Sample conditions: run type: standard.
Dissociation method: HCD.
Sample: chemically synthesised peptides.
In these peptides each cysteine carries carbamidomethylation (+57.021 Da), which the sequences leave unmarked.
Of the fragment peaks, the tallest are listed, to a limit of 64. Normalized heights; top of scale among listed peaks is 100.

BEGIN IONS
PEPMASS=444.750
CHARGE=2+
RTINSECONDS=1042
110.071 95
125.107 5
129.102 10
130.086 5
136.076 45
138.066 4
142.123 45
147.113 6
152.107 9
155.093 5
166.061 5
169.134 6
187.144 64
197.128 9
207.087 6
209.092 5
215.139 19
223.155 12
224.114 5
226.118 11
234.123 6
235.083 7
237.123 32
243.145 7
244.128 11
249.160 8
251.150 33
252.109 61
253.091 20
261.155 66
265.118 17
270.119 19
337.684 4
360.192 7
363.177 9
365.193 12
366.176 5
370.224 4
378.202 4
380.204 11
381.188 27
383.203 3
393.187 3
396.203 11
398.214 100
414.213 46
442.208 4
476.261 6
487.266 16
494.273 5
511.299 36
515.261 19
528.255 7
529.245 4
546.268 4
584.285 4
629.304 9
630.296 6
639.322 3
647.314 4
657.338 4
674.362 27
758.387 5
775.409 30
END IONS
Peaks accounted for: 110.071 imm. H, 129.102 y1-H2O, 130.086 y1-NH3, 136.076 imm. Y, 147.113 y1, 187.144 a2, 197.128 b2-H2O, 215.139 b2, 223.155 int LH-CO, 224.114 int HN-CO, 237.123 int TY-CO, 243.145 y2-H2O, 244.128 y2-NH3, 251.150 int LH, 252.109 int HN, 261.155 y2, 265.118 int TY, 337.684 y5++, 360.192 b3-H2O, 365.193 int LHN, 378.202 b3, 380.204 y3-H2O, 381.188 y3-NH3, 398.214 y3, 414.213 int YLH, 494.273 y4-NH3, 511.299 y4, 515.261 int TYLH, 528.255 int YLHN, 657.338 y5-NH3, 674.362 y5, 758.387 y6-NH3, 775.409 y6
Candidate: ITYLHNK - 0.99
Modifications: none